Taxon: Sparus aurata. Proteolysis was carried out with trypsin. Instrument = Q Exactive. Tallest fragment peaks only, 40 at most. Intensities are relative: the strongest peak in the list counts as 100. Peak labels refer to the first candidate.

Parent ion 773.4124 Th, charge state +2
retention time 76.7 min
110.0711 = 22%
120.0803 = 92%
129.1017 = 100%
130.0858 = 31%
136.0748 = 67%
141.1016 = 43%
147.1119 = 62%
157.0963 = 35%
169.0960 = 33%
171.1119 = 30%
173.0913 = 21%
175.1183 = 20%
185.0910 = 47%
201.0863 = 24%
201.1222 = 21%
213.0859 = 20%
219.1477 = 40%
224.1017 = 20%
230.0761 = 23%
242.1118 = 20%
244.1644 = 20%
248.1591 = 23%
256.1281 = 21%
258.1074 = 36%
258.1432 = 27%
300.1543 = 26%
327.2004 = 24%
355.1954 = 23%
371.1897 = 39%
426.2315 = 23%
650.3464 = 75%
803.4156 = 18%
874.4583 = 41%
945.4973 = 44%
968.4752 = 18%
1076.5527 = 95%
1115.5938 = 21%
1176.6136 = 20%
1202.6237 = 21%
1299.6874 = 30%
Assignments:
120.08  imm F
129.10  y1-H2O+
130.09  y1-NH3+
147.11  y1+
219.15  a2+
224.10  int(PSG-H2O)
242.11  int(PSG)
258.14  y2-NH3+
355.20  int(PSGL)
426.23  int(PSGLA)
650.35  y13++
803.42  y7+
874.46  y8+
945.50  y9+
1115.59  y11+
1202.62  y12+
1299.69  y13+
Top hit: VFPSGLAAQEGTIQK (0.90)
Chemical formula: C69H112N18O22
Theoretical neutral mass: 1544.8199 Da
Intensity explained: 49%
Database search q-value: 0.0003
Protein: Interleukin 16 (IL16, A0A671TQB0)
Protein's organism: Sparus aurata
Measured neutral mass: 1544.810 Da
Order taken from the database: V1-F2, G5-L6, Q9-Q14